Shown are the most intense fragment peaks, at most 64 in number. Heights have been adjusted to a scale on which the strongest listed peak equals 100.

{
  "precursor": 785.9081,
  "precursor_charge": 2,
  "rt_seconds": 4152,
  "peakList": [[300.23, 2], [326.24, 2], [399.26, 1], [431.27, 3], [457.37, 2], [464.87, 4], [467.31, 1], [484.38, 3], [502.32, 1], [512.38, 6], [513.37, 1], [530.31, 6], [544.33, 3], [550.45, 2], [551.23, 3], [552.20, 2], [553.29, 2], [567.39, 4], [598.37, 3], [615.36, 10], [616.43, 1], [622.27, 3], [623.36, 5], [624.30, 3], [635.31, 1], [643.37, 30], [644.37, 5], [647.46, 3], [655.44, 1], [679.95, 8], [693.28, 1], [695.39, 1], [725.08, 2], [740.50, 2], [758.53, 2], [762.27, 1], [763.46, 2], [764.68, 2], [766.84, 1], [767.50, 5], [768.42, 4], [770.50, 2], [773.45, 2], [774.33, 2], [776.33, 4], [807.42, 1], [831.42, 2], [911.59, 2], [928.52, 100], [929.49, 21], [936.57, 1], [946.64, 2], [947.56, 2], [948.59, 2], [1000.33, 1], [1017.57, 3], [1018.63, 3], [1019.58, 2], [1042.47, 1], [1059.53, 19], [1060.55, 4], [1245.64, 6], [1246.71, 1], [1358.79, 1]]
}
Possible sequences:
1) LVLWMPPVENNMK	99%
Chemical formula: C72H115N17O18S2 | Calculated mass: 1569.8047 Da | Error: -2.0 ppm | Share of listed intensity explained: 72% | Cleavages seen: 6 of 12 | Observed mass: 1569.802 Da
Matched peaks:
ion	m/z
y8	928.52
b5	643.37
y8 M+1	929.49
y9	1059.53
a5	615.36
y11++	679.95
y9++	530.31
b4	512.38
y10	1245.64
b5 M+1	644.37
y10++	623.36
y9 M+1	1060.55
y8++	464.87
a4	484.38
y7	831.42
b6	740.50
y10 M+1	1246.71
y5	635.31
b8	936.57
b4 M+1	513.37

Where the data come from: Material from Clostridioides difficile 630 was analysed. Sample details: strain: 630Δerm; material: cells; extract: cytosolic protein fraction; medium: brain heart infusion (BHI) complex medium; time: late exponential phase; internal standard: 15N-labelled cells grown on 15N-CDCM. Protein cleavage by trypsin. Instrument and fragmentation method: LTQ Orbitrap Velos, CID. The fragment scans are low resolution (about ±0.5 m/z).